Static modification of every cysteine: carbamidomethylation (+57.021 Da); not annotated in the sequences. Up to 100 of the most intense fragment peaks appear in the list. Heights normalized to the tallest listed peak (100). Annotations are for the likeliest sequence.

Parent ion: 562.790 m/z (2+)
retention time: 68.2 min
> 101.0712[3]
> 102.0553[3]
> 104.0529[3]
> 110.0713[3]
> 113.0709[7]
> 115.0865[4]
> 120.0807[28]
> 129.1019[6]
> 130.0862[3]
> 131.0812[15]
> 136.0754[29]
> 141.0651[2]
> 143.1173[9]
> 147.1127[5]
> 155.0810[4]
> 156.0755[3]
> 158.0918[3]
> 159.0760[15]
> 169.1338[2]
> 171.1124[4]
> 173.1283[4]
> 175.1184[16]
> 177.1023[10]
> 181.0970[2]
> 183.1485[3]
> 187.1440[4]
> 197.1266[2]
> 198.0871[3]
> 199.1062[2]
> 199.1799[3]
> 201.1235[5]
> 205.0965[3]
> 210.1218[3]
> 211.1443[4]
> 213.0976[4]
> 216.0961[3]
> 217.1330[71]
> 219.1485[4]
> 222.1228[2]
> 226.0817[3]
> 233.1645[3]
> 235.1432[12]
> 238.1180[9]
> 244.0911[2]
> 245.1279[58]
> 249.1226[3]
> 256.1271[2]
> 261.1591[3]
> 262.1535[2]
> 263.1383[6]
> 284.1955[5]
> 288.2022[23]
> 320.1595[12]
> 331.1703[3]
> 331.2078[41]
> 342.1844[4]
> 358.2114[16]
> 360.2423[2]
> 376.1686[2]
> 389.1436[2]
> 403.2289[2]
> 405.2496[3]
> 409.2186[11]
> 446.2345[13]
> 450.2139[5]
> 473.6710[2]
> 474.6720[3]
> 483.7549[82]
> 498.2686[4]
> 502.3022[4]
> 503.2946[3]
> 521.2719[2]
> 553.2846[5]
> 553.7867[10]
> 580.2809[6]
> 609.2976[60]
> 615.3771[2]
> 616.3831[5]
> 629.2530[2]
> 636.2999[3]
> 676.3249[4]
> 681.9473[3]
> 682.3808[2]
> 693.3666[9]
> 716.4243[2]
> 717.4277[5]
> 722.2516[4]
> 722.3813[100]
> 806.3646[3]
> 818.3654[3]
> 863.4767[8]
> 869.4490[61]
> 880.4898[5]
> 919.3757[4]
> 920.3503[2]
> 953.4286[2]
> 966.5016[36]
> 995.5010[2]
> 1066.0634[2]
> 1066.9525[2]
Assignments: 722.3813: y6 | 483.7549: y8(2+) | 217.1330: PF-CO internal | 869.4490: y7 | 609.2976: y5 | 245.1279: PF internal | 331.2078: y3 | 966.5016: y8 | 136.0754: immonium Y | 120.0807: immonium F | 358.2114: PFL internal | 175.1184: y1 | 131.0812: a2 | 159.0760: b2 | 446.2345: y4 | 553.7867: parent-H2O(2+) | 238.1180: b3-H2O | 171.1124: TP-CO internal | 498.2686: b5-H2O | 636.2999: PFLYD internal | 233.1645: FL-CO internal | 261.1591: FL internal | 158.0918: y1-NH3 | 199.1062: TP internal | 141.0651: b2-H2O | 521.2719: PFLY internal | 181.0970: TP-H2O internal | 256.1271: b3
Top hit: GTPFLYDGVR
Confidence in the match: confident
Modifications: none
Molecular formula: C52H77N13O15
Calculated mass: 1123.5662 Da
Bonds covered: 7 of 9
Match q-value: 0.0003
Protein match: Uncharacterized protein (AXG93_1847s1310, A0A176VFI7)
Protein positions: 196-205
Measured neutral mass: 1123.565 Da

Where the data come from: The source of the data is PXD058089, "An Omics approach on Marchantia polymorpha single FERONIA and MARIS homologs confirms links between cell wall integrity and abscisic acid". The sample analysed here came from Marchantia polymorpha. Sample details: run type: fraction series; material: thallus with rhizoids; pooled conditions: Tak-1, Tak-2, Mpfer-1, Mpmri-1; extract: strong cation exchange fractionation; fraction: SCX fraction 7. Proteins were subjected to digestion with trypsin. Which instrument and fragmentation? Q Exactive Plus and HCD.